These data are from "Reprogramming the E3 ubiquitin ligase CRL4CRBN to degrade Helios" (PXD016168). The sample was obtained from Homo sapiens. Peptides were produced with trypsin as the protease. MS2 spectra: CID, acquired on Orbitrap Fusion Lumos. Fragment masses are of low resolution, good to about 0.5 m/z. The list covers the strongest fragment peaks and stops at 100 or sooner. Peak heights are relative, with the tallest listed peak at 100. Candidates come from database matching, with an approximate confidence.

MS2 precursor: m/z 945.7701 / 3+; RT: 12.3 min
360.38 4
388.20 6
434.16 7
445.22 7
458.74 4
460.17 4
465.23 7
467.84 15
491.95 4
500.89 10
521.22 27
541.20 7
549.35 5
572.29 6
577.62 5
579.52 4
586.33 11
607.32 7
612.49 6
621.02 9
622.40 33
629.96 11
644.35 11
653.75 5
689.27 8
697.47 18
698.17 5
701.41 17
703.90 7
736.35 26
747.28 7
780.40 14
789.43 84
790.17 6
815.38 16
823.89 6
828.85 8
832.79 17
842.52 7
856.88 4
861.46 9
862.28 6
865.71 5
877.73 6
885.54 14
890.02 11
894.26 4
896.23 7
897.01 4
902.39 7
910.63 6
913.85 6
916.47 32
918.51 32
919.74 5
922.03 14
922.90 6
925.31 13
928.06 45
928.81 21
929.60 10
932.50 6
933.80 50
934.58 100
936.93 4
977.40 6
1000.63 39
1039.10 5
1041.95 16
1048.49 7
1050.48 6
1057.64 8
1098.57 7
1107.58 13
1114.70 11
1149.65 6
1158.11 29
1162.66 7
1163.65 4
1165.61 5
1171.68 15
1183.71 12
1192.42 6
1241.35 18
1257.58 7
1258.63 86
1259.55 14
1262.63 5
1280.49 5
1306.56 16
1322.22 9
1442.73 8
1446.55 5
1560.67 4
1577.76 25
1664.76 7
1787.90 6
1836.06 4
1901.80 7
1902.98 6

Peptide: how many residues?
It has 29 residues.

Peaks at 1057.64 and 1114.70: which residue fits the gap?
The interval measures 57.06 and matches glycine (G), residue mass 57.02.

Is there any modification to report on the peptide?
Yes. Present: a TMT 6/10/11-plex tag on the N-terminus.

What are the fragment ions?
388.20 is b2+, 434.16 is y4+, 467.84 is y9++, 500.89 is b8++, 521.22 is y5+, 572.29 is b4+, 586.33 is b11++, 622.40 is y6+, 629.96 is b12++, 653.75 is y14++, 697.47 is y15++, 701.41 is b5+, 736.35 is y7+, 780.40 is y17-H2O++, 789.43 is y17++, 815.38 is b6+, 832.79 is y18++, 861.46 is y19++, 885.54 is b19-H2O++, 890.02 is y20++, 916.47 is y9-H2O+, 918.51 is y21++, 934.58 is y9+, 1000.63 is b8+, 1041.95 is b22-H2O++ or b22-NH3++, 1048.49 is y10+, 1050.48 is b22++, 1057.64 is b9+, 1098.57 is b23-H2O++, 1107.58 is b23++, 1114.70 is b10+, 1158.11 is b24++, 1162.66 is y12+, 1163.65 is y12+ isotope, 1171.68 is b11+, 1258.63 is b12+, 1259.55 is b12+ isotope, 1306.56 is y14+, 1322.22 is b28-H2O++, 1442.73 is b14+, 1577.76 is y17+, 1664.76 is y18+, 1787.90 is b19+, 1901.80 is b20+, 1902.98 is b20+ isotope

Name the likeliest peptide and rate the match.
(tmt)-ASPSENNAGGGSPSSGSGGNPTNTSGTTR
Conf.: secure
Could also be: none in contention